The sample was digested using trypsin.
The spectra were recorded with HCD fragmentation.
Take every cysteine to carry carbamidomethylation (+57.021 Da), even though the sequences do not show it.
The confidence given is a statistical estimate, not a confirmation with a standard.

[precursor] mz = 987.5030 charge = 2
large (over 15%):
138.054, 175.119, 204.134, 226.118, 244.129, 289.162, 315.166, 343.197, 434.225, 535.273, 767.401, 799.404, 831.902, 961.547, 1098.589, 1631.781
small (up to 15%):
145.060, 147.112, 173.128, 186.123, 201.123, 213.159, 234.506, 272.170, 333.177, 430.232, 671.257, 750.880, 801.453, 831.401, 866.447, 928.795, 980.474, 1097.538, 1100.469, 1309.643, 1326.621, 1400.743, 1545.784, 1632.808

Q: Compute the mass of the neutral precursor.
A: 1972.991 Da, found by subtracting 1.00728 from the m/z and multiplying the difference by 2.

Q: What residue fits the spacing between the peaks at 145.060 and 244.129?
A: Difference 99.069, in line with valine (V) (residue mass 99.068).

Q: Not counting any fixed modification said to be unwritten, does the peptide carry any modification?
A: Yes: carbamylation on the N-terminus.

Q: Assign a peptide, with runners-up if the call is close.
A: [+43.0058]-TVVSGSCAAHSLLITTEGK
Match confidence: 0.99

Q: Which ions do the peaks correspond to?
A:
| m/z | ion |
|---|---|
| 226.118 | b(2)-H2O |
| 244.129 | b(2) |
| 343.197 | b(3) |
| 204.134 | y(2) |
| 535.273 | y(5) |
| 434.225 | y(4) |
| 961.547 | y(9) |
| 315.166 | y(3)-H2O |
| 1631.781 | y(16) |
| 201.123 | internal-SL |
| 186.123 | y(2)-H2O |
| 147.112 | y(1) |
| 430.232 | b(4) |
| 1400.743 | y(13) |
| 333.177 | y(3) |
| 145.060 | b(1) |
| 1326.621 | b(13) |
| 173.128 | internal-SL-CO |
| 1100.469 | b(11) |